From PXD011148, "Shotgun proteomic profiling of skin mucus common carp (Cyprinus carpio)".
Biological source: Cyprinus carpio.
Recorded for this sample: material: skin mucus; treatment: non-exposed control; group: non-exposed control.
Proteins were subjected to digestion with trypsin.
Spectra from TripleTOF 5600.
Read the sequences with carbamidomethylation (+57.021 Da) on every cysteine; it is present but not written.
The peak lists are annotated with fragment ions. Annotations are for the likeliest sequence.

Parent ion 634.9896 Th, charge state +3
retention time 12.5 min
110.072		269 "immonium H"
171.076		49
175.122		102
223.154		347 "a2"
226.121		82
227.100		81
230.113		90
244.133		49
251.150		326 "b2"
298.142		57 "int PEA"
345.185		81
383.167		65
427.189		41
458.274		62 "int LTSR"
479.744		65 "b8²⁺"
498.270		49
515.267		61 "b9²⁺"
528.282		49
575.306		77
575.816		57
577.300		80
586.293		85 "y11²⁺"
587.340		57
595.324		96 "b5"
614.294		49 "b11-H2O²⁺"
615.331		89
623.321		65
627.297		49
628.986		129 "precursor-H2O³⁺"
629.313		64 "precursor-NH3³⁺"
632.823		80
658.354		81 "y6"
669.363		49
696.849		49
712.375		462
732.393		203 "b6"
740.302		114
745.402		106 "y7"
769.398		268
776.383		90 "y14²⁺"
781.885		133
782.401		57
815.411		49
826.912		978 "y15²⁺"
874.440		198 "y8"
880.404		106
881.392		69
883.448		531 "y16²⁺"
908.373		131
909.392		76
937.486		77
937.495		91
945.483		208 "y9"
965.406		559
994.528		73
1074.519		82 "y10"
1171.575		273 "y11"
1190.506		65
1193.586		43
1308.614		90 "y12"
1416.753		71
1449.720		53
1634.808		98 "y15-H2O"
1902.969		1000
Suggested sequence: HLTSRHPEAESAQNAVR
Posterior probability: 99%
Not ruled out: none
Calculated monoisotopic mass: 1901.9456 Da; Error: +0.7 ppm; Share of listed intensity explained: 48%; Bond coverage: 10 of 16; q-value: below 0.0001; Neutral mass: 1901.947 Da